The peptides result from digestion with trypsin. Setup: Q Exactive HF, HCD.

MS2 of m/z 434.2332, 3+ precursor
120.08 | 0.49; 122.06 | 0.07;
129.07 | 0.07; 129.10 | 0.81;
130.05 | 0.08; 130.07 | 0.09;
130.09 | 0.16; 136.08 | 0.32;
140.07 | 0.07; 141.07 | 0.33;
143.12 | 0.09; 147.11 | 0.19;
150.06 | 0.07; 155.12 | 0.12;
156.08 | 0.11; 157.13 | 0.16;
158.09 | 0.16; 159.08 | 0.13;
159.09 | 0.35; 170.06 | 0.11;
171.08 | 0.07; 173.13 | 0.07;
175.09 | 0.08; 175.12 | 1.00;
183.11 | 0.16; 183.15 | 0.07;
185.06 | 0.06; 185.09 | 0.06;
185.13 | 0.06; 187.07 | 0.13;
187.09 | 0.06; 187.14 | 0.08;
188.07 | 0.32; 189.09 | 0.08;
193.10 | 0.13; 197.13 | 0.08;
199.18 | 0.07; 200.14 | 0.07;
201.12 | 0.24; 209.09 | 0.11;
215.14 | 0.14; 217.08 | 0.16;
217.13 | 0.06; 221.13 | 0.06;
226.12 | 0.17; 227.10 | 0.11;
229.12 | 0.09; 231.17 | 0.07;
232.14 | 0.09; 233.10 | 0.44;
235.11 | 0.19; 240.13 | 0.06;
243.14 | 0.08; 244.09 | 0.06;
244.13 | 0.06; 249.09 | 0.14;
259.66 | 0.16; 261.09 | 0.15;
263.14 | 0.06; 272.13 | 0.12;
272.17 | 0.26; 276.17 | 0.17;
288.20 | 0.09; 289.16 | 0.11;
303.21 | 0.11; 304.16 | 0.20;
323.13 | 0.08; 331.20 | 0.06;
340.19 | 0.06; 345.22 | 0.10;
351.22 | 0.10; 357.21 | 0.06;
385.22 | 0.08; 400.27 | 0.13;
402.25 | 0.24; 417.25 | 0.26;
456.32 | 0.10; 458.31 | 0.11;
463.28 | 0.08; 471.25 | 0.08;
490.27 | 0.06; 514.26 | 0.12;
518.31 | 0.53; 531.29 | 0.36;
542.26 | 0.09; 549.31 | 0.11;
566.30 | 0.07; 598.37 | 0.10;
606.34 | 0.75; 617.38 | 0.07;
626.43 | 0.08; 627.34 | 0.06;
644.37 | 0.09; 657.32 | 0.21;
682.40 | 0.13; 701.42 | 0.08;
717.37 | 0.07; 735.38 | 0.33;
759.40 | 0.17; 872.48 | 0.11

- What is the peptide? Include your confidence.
  - QQITDALENIR, 95%

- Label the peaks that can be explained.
  175.12  y1
531.29  y4
402.25  y3
657.32  b6
158.09  y1-NH3
514.26  y4-NH3
644.37  y5
288.20  y2
471.25  b4
385.22  y3-NH3
627.34  y5-NH3